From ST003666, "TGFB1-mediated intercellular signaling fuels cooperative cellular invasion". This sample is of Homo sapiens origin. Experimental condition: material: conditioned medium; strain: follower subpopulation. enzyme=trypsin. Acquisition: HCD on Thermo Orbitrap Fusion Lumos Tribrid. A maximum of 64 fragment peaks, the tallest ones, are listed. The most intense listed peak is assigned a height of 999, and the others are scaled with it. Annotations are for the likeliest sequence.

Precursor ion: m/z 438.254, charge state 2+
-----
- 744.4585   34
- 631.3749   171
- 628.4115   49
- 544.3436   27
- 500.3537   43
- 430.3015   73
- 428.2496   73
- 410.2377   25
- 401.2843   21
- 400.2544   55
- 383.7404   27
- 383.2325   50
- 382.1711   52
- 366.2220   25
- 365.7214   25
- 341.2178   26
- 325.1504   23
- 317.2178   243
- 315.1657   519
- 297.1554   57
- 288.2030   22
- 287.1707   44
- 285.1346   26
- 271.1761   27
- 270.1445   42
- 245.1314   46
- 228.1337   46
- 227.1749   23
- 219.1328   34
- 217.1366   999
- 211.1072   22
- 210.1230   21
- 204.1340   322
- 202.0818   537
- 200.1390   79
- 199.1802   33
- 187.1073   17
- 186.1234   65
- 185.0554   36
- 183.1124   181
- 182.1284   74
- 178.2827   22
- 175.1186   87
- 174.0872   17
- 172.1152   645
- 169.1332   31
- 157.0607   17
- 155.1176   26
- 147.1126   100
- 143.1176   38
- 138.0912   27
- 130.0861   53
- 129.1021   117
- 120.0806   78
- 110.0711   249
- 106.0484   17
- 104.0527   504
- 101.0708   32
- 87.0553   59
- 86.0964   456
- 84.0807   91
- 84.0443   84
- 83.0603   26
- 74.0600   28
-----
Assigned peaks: {"y1": 147.1126, "y2": 204.1340, "y3": 317.2178, "y4": 430.3015, "y5": 544.3436, "y6": 631.3749, "y7": 744.4585, "b2": 245.1314, "y1-H2O": 129.1021, "y1-NH3": 130.0861, "y2-H2O": 186.1234, "y2-NH3": 187.1073, "a2": 217.1366, "SN-CO internal": 174.0872, "LL-CO internal": 199.1802, "NL-CO internal": 200.1390, "SN internal": 202.0818, "LL internal": 227.1749, "NL internal": 228.1337, "ISN-H2O internal": 297.1554, "ISN internal": 315.1657, "NLL internal": 341.2178, "ISNL internal": 428.2496, "immonium K-NH3": 84.0807, "immonium L/I": 86.0964, "immonium N": 87.0553, "immonium M": 104.0527}
Rank 1: MISNLLGK
Assignment confidence: 99%
Chemical formula: C38H70N10O11S
Matched intensity: 67%
Bond coverage: 7 of 7
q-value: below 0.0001
Species: Homo sapiens
Precursor neutral mass: 874.493 Da
Residues the ladder does not order: none